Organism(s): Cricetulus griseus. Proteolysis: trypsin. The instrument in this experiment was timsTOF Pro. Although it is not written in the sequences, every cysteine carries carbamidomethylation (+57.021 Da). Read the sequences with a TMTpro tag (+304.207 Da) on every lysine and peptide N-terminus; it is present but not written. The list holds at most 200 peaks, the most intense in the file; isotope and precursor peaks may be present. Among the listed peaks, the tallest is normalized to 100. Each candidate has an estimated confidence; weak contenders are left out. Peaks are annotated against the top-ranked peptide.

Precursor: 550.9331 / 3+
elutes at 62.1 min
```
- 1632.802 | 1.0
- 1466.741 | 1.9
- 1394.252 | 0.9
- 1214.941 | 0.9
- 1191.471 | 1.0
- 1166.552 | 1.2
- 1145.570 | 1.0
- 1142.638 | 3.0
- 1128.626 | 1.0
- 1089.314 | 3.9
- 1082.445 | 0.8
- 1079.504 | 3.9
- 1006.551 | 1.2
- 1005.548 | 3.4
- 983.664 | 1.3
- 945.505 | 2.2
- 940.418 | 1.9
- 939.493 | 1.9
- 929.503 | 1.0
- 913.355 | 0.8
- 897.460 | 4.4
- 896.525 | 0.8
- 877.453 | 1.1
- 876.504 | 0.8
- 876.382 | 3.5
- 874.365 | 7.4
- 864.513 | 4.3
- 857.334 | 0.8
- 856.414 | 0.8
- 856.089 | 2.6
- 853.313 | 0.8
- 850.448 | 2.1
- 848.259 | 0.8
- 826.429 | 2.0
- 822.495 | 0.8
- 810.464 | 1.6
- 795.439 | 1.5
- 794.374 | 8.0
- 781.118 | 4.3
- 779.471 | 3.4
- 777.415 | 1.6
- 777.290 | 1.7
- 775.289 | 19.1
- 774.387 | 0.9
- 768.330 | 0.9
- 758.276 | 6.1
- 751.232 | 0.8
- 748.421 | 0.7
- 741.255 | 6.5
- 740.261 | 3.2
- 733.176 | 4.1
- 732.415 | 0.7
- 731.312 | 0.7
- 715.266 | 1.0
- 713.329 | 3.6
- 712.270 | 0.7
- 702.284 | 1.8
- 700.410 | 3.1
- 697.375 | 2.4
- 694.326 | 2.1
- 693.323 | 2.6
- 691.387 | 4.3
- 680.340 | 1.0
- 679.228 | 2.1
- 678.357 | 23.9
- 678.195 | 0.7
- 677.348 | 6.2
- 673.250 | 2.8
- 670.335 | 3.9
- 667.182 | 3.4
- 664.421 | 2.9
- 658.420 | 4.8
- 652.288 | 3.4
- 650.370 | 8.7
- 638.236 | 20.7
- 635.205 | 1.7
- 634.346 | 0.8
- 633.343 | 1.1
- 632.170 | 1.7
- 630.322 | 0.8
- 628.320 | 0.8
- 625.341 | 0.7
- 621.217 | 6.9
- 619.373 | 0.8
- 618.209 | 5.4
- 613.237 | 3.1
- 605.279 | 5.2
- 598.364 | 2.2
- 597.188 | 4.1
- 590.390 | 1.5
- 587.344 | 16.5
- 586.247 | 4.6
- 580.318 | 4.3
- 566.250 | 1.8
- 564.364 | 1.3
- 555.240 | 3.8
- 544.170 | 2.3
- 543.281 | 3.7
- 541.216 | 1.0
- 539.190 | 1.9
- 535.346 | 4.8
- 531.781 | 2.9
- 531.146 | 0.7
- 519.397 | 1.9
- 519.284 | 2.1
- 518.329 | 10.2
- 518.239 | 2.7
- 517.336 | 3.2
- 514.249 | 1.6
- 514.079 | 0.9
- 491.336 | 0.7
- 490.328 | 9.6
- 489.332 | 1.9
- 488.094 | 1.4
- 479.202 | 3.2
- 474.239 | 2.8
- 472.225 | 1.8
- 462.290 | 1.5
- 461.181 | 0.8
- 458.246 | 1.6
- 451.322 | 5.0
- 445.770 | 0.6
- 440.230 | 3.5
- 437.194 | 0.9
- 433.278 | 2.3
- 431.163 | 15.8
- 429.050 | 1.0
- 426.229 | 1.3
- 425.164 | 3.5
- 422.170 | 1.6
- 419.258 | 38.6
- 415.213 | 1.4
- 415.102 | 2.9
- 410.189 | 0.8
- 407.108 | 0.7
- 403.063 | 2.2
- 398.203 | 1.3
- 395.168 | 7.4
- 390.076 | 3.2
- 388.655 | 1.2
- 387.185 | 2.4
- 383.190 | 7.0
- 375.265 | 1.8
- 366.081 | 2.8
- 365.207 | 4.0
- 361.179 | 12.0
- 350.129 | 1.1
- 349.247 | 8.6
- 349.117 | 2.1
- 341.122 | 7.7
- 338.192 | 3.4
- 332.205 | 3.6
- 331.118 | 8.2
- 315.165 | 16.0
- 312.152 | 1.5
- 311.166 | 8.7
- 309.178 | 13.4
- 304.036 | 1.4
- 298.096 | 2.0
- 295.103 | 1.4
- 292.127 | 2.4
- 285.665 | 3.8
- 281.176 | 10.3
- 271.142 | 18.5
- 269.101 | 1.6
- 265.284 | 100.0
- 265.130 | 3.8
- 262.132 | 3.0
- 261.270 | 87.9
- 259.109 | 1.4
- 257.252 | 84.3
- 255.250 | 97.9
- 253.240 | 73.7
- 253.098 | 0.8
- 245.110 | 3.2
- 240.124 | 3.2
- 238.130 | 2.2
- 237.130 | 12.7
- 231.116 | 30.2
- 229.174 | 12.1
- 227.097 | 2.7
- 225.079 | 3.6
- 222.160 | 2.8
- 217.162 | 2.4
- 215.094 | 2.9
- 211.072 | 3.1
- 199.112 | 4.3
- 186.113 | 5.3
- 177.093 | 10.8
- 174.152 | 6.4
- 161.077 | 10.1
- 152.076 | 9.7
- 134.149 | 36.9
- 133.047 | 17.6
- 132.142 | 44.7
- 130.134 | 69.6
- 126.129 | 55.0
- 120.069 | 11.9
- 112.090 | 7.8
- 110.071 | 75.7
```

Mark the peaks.
638.236 = y(5); 775.289 = y(6); 874.365 = y(7); 419.258 = b(1); 518.329 = b(2); 678.357 = b(3); 777.415 = b(4); 876.504 = b(5); 461.181 = y(4)-NH3; 621.217 = y(5)-NH3; 758.276 = y(6)-NH3; 857.334 = y(7)-NH3; 490.328 = a(2); 650.370 = a(3); 110.071 = Imm-H; 126.129 = reporter ion; 130.134 = reporter ion; 132.142 = reporter ion; 134.149 = reporter ion; 491.336 = a(2) M+1

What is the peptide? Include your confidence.
NVCVVHCMDGR [0.95]

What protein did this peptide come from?
Cyclin-G-associated kinase (Gak, A0A8C2MB66), residues 502 to 512; number of other genes with the same peptide: 1.